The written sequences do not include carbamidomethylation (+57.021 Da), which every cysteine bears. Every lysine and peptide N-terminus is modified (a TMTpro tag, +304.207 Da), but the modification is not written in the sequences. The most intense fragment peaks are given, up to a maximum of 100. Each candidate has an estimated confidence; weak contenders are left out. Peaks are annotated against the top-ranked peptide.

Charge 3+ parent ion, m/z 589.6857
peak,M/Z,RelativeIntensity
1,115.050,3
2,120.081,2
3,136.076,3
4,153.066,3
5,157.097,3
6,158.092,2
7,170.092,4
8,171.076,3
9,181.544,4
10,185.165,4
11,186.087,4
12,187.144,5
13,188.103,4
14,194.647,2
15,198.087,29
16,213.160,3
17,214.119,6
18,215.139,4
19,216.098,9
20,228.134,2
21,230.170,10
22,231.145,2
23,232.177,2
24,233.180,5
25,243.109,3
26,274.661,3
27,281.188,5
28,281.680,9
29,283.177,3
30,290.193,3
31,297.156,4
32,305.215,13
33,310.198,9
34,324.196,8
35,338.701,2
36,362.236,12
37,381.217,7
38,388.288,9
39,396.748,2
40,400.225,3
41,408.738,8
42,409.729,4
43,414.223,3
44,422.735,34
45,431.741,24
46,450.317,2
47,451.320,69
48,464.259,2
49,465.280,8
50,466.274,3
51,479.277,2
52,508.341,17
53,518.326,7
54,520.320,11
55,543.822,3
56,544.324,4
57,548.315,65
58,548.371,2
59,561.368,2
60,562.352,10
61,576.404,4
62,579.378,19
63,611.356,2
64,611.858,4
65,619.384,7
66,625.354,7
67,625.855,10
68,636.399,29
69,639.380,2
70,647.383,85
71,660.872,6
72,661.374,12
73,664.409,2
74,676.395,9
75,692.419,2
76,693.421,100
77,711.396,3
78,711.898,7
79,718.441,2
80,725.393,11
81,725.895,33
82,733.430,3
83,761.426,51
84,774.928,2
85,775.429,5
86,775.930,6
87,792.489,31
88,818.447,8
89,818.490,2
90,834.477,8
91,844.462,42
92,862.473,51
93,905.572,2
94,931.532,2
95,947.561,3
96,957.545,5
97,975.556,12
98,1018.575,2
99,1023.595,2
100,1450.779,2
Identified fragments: 451.320 is y_1, 579.378 is y_2, 290.193 is y_2++, 636.399 is y_3, 693.421 is y_4, 792.489 is y_5, 396.748 is y_5++, 905.572 is y_6, 362.236 is b_1, 548.315 is b_2, 647.383 is b_3, 761.426 is b_4, 862.473 is b_5, 975.556 is b_6, 561.368 is y_2-H2O, 562.352 is y_2-NH3, 281.680 is y_2-NH3++, 676.395 is y_4-NH3, 338.701 is y_4-NH3++, 844.462 is b_5-H2O, 957.545 is b_6-H2O, 520.320 is a_2, 619.384 is a_3, 733.430 is a_4, 834.477 is a_5, 947.561 is a_6, 115.050 is GG internal, 157.097 is VG internal, 158.092 is GQ-CO internal, 185.165 is LV-CO internal, 186.087 is GQ internal, 187.144 is TL-CO internal, 188.103 is NT-CO internal, 198.087 is NT-H2O internal, 213.160 is LV internal, 214.119 is VN internal, 215.139 is TL internal, 216.098 is NT internal, 243.109 is GGQ internal, 305.215 is whole tag
Call: GWVNTLVGGQK (confidence 0.99)
Calculated mass: 1766.0336 Da
Intensity explained: 67%
Backbone bonds with an ion: 10 of 10
Precursor neutral mass: 1766.035 Da
Residues the ladder does not order: none

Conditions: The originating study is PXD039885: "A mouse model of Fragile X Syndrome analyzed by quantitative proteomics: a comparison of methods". The origin of the sample is Mus musculus. Experimental condition: material: cerebellum; tmt mix: wild type and Fmr1 knockout. Protein cleavage by trypsin. Recorded with HCD fragmentation (instrument: Orbitrap Eclipse).